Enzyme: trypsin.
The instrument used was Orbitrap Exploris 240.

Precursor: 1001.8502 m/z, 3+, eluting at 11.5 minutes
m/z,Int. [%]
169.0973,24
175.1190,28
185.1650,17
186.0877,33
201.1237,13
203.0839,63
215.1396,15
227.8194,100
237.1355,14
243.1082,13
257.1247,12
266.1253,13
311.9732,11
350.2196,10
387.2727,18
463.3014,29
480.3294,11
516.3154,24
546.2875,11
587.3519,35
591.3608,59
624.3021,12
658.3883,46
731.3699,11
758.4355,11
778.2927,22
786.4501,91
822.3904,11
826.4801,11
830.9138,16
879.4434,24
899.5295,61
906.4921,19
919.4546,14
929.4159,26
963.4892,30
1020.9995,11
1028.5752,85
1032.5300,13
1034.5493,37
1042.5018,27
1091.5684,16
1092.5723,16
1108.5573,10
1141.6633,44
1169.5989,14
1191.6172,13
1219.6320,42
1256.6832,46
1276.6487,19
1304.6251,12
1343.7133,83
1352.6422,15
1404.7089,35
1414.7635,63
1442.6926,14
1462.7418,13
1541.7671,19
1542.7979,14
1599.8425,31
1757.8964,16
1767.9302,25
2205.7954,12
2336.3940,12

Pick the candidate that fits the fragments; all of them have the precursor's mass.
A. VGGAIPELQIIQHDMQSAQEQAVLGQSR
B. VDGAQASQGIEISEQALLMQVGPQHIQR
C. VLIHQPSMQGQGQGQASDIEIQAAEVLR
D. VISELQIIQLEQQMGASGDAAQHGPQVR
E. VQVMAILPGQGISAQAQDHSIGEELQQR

Answer: C

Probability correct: 99%
Peak identities:
y1: 175.1190
a2: 185.1650
int. QG: 186.0877
int. GQG: 243.1082
int. GQA: 257.1247
int. HQ: 266.1253
y3: 387.2727
b4: 463.3014
y4: 516.3154
b10 2+: 546.2875
y5: 587.3519
b5: 591.3608
y6: 658.3883
b14 2+: 731.3699
y7: 786.4501
b16-NH3 2+: 822.3904
b16 2+: 830.9138
y8: 899.5295
b8: 906.4921
y9: 1028.5752
b9: 1034.5493
b10: 1091.5684
b10 iso1: 1092.5723
y10: 1141.6633
b11: 1219.6320
y11: 1256.6832
b12: 1276.6487
y12: 1343.7133
b13: 1404.7089
y13: 1414.7635
y14: 1542.7979
y15: 1599.8425